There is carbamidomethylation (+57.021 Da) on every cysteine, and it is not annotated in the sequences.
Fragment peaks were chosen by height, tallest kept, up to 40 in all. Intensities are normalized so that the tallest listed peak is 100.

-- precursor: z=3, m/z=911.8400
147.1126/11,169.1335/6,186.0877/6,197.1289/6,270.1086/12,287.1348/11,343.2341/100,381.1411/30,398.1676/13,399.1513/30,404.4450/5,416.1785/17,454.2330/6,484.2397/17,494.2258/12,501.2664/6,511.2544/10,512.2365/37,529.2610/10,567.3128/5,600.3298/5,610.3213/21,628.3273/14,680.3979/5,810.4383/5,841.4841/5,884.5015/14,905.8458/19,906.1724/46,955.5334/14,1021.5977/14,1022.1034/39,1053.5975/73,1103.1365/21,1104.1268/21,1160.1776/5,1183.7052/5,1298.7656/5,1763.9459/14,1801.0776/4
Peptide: QGTEIVPVGEALLENPKM[Oxidation]ELLIPVK (strong)
PTMs: oxidation on M18 | Chemical formula: C123H209N29O38S | Monoisotopic mass: 2732.5034 Da | Precursor error: -1.9 ppm | Explained intensity: 73% | Bonds covered: 9 of 24 | From protein: Serine/threonine-protein kinase PDIK1L (PDIK1L, Q8N165) | Protein positions: 272-296 | Species: Homo sapiens
Peak assignments:
- y1, 147.1126
- VP-CO internal, 169.1335
- b2, 186.0877
- VP internal, 197.1289
- b3-NH3, 270.1086
- b3, 287.1348
- y3, 343.2341
- b4-H2O, 398.1676
- b4-NH3, 399.1513
- b4, 416.1785
- LENP internal, 454.2330
- a5, 501.2664
- b5-H2O, 511.2544
- b5-NH3, 512.2365
- b5, 529.2610
- PVGEAL internal, 567.3128
- b6-H2O, 610.3213
- b6, 628.3273
- prec-H2O(3+), 905.8458
- prec-NH3(3+), 906.1724
- y17(2+), 955.5334
- y19-CH4SO(2+), 1021.5977
- y19(2+), 1053.5975
- y20(2+), 1103.1365
- y10, 1183.7052

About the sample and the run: The material is from Homo sapiens. Peptides were produced with trypsin as the protease. Frag. method: HCD.